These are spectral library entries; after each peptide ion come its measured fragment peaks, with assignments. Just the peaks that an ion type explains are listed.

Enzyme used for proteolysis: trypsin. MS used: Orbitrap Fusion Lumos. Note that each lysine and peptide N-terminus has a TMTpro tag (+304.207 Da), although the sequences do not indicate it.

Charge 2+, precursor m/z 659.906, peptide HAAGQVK
877.542 = 100 (y6)
513.310 = 96 (b2)
442.274 = 88 (b1)
451.319 = 72 (y1)
868.494 = 65 (b6)
806.501 = 57 (y5)
769.424 = 52 (b5)
550.391 = 49 (y2)
584.348 = 46 (b3)
305.214 = 40 (tag ion)
485.316 = 34 (a2)
735.464 = 32 (y4)
Posterior probability: 99%

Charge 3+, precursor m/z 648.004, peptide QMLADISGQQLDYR
564.312 = 100 (b2)
863.460 = 82 (b5)
338.181 = 75 (y2)
433.272 = 67 (b1)
966.461 = 53 (y8)
879.430 = 31 (y7)
677.396 = 28 (b3)
748.435 = 16 (b4)
694.350 = 16 (y5)
175.119 = 13 (y1)
566.292 = 11 (y4)
201.123 = 10 (internal IS)
453.209 = 10 (y3)
1194.572 = 7 (y10)
305.214 = 7 (tag ion)
536.317 = 6 (a2)
949.442 = 6 (y8-NH3)
321.156 = 5 (y2-NH3)
822.407 = 5 (y6)
976.545 = 5 (b6)
1079.540 = 5 (y9)
300.155 = 5 (internal LAD)
1265.619 = 5 (y11)
805.385 = 4 (y6-NH3)
677.325 = 4 (y5-NH3)
405.277 = 4 (a1)
273.119 = 4 (internal SGQ)
Posterior probability: 99%

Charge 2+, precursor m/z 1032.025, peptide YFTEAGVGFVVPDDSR
262.150 = 100 (y2)
468.276 = 42 (b1)
377.177 = 38 (y3)
589.256 = 37 (y5)
845.434 = 19 (b4)
615.344 = 19 (b2)
1219.617 = 19 (y12 isotope)
973.495 = 18 (b6)
440.281 = 17 (a1)
991.483 = 17 (y9)
916.472 = 16 (b5)
1449.695 = 15 (y14 isotope)
688.323 = 15 (y6)
1072.563 = 15 (b7)
572.230 = 14 (y5-NH3)
1218.610 = 13 (y12)
1023.514 = 12 (prec-NH3++)
1148.571 = 12 (y11 isotope)
1475.789 = 12 (b11 isotope)
1277.648 = 11 (b9 isotope)
716.391 = 10 (b3)
1448.692 = 10 (y14)
1129.578 = 9 (b8)
1147.570 = 9 (y11)
305.214 = 8 (tag ion)
1276.649 = 8 (b9)
1474.787 = 7 (b11)
1375.725 = 7 (b10)
1595.775 = 6 (y15)
787.396 = 6 (y7)
Posterior probability: 99%

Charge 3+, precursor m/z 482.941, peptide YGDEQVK
451.320 = 100 (y1)
640.326 = 75 (b3)
550.388 = 33 (y2)
468.278 = 27 (b1)
769.368 = 27 (b4)
525.299 = 21 (b2)
897.426 = 17 (b5)
305.214 = 10 (tag ion)
741.373 = 8 (a4)
661.420 = 7 (y3-NH3)
440.283 = 6 (a1)
869.432 = 5 (a5)
245.077 = 3 (internal DE)
173.056 = 3 (internal GD)
678.448 = 2 (y3)
879.413 = 1 (b5-H2O)
275.697 = 1 (y2++)
Posterior probability: 99%